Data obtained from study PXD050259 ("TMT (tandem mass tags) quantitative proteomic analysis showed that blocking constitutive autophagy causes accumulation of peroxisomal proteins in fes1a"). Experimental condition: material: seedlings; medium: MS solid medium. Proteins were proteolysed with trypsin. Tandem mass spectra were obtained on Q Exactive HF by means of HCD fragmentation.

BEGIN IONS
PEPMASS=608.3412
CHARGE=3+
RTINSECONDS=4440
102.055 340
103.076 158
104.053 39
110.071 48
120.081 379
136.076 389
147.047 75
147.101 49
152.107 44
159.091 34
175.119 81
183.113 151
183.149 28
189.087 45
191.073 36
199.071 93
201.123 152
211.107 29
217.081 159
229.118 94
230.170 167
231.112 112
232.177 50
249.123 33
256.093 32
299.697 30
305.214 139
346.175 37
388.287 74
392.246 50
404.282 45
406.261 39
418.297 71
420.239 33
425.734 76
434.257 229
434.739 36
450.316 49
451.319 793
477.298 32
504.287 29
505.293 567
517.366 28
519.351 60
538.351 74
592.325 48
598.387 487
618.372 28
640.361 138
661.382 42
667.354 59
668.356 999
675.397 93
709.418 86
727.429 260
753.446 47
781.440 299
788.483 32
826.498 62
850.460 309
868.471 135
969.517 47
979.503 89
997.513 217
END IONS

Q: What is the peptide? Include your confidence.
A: [+304.2071]-EAYLSEVEFK[+304.2071] [0.99]

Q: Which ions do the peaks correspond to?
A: 102.055 (imm(E)); 120.081 (imm(F)); 136.076 (imm(Y)); 183.113 (internal-LS-18); 189.087 (internal-SE-28); 199.071 (internal-SE-18); 201.123 (internal-LS); 211.107 (internal-EV-18); 217.081 (internal-SE); 229.118 (internal-EV); 299.697 (y2^2); 305.214 (intact tag); 406.261 (a1); 434.257 (b1); 451.319 (y1); 477.298 (a2); 505.293 (b2); 598.387 (y2); 640.361 (a3); 668.356 (b3); 709.418 (y3-18); 727.429 (y3); 753.446 (a4); 781.440 (b4); 826.498 (y4); 850.460 (b5-18); 868.471 (b5); 969.517 (a6); 979.503 (b6-18); 997.513 (b6)

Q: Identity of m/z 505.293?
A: m/z 505.293: b2, the first 2 residues (EA), charge 1+.

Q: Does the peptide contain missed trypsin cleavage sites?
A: Zero missed sites.